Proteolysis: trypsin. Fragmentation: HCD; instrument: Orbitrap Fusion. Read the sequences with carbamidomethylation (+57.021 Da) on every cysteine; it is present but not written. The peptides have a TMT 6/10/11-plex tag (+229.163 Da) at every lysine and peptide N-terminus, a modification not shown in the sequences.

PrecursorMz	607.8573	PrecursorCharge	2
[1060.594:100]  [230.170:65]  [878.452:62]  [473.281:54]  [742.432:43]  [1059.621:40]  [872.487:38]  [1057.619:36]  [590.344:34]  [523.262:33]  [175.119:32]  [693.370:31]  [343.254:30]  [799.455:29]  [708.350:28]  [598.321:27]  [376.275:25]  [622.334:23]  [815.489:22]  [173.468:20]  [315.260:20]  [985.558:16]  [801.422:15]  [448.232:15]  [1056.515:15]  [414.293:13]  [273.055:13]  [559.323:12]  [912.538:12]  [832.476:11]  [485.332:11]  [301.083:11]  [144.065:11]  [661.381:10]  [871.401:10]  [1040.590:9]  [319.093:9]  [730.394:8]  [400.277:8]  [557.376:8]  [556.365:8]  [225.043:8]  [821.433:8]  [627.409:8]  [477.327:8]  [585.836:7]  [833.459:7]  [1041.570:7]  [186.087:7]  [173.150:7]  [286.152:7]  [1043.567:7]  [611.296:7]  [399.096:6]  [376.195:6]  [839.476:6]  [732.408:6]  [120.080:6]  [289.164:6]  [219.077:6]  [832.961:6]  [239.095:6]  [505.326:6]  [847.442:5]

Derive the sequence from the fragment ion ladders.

The precursor sits at m/z 607.8573 with charge 2+, so the neutral mass is 1213.700 Da.

The y ladder begins at 19.018 (water plus a proton) and is read from the C-terminus:
y1 175.119: +156.101 = R
y? 473.281: +298.162 = a gap of unknown composition
y? 730.394: +257.113 = a mass that would fit A + W, or E + Q
y? 801.422: +71.028 = A
Last y ion to whole peptide (MH+): 413.29 = a mass that would fit A + L/I, after taking off the terminal +229.16

Here is the b series, read from the N-terminus and starting from a proton (1.007):
b1 343.254: +342.247 = L/I with the terminal +229.16
b2 414.293: +71.039 = A
b3 485.332: +71.039 = A
b4 556.365: +71.033 = A
b5 627.409: +71.044 = A
b6 742.432: +115.023 = D
b7 799.455: +57.023 = G
b8 912.538: +113.083 = L/I
b9 1040.590: +128.052 = Q
From the end of the b ladder to the whole peptide (MH+, less water): 156.11 = R

Matched peptide: LAAAADGLQR. Calculated mass: 1213.698 Da. The masses do not tell L from I, so that choice is not read from the ladders.

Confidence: 99%
Fragment matches: 230.170 (tag ion), 473.281 (y4), 742.432 (b6), 175.119 (y1), 343.254 (b1), 799.455 (b7), 315.260 (a1), 801.422 (y8), 414.293 (b2), 912.538 (b8), 485.332 (b3), 1040.590 (b9), 730.394 (y7), 556.365 (b4), 627.409 (b5), 286.152 (y2-NH3)